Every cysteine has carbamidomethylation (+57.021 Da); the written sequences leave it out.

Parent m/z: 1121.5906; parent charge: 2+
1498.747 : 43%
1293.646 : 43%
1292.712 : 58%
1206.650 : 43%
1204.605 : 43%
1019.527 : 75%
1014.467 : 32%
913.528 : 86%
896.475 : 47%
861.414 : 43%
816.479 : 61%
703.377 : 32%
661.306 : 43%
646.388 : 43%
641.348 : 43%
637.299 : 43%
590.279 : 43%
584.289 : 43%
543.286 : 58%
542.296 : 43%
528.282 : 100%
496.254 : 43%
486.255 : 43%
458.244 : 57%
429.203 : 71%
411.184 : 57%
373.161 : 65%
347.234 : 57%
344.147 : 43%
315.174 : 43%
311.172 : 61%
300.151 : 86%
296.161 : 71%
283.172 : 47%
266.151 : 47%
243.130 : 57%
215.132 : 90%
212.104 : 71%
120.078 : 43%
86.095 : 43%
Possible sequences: {"EIAIDVPNVSWSDIGGLESIK": 0.90}
Mods: none
Chemical formula: C100H160N24O34
Calculated monoisotopic mass: 2241.1529 Da
Mass error: +6.1 ppm
Protein match: ATPase family gene 2 protein homolog A (AFG2A, Q8NB90)
Residues: 616-636
Taxon: Homo sapiens
Annotation: b3-H2O at 296.161, internal-VPN at 311.172, y8 at 816.479, b2 at 243.130, y3 at 347.234, y11 at 1204.605, Imm-L/I at 86.095, b6 at 641.348, y6 at 646.388, b12-H2O at 1293.646

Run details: The sample was obtained from Homo sapiens. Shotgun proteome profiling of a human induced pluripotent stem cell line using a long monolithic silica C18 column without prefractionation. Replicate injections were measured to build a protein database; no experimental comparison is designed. Experimental condition: material: induced pluripotent stem cells; strain: 32R1-P32. The peptides come from proteins digested with trypsin. The data come from TripleTOF 5600.